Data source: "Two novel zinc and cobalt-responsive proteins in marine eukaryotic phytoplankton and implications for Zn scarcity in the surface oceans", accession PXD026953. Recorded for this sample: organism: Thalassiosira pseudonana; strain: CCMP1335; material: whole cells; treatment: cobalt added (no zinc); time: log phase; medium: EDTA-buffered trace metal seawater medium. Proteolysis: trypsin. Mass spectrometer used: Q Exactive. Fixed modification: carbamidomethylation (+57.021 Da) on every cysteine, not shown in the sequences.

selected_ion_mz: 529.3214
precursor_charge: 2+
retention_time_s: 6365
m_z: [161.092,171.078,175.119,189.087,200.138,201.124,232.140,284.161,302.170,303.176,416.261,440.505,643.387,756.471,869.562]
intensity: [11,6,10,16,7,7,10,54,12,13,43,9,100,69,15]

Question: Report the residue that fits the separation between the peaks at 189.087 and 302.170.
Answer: The residue mass of leucine or isoleucine (L/I) is 113.084, which matches the gap of 113.083.

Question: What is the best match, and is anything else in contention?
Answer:
#1 TSLLNILAGR, 98%

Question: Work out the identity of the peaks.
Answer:
161.092	a2
171.078	b2-18
175.119	y1
189.087	b2
201.124	int SL
232.140	y2
284.161	b3-18
302.170	b3
303.176	y3
416.261	y4
643.387	y6
756.471	y7
869.562	y8